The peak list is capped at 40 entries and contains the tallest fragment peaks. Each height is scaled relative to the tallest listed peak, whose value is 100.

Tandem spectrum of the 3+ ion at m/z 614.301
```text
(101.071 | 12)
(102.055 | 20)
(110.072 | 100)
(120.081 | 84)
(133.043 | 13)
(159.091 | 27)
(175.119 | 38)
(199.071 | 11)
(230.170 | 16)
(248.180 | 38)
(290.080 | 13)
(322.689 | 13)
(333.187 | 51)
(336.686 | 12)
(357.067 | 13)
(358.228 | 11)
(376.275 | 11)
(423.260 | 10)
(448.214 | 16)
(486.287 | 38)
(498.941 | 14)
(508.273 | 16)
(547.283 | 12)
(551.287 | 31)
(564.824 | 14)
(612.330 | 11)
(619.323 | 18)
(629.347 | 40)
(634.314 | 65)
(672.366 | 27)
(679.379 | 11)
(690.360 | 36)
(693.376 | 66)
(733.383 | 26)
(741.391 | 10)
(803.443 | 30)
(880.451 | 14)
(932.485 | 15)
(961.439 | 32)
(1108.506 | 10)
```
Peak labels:
- 175.119: y1+ +R
- 333.187: y3+ +GT
- 448.214: y4+ +D
- 547.283: y5+ +V
- 634.314: y6+ +S
- 733.383: y7+ +V
- 880.451: y8+ +F
- 358.228: b1+ +[TMT6plex]-Q
- 486.287: b2+ +Q
- 672.366: b3+ +W
- 961.439: b5+ +C[Carbamidomethyl]E
- 1108.506: b6+ +F
- 290.080: internal C[Carbamidomethyl]E
- 101.071: immonium Q
- 102.055: immonium E
- 120.081: immonium F
- 133.043: immonium C(cam)
- 159.091: immonium W
- 230.170: whole tag
Best match: [TMT6plex]-QQWC[Carbamidomethyl]EFVSVDGTR - 99%
Mods: a TMT 6/10/11-plex tag on the N-terminus and carbamidomethylation on C4
Formula: C77[13C]4H122N21[15N]O25S
Cleavages seen: 10 of 12
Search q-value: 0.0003
Organism: Oceanidesulfovibrio marinus
Observed mass: 1839.881 Da
Order not shown by the fragments: C4-E5, G11-T12

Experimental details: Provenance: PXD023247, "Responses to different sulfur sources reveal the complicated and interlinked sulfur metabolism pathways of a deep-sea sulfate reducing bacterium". The sample was prepared from Oceanidesulfovibrio marinus. The sample: run type: fraction series; strain: CS1; material: cells. The peptides come from proteins digested with trypsin. Spectra were recorded on Q Exactive Plus using HCD fragmentation.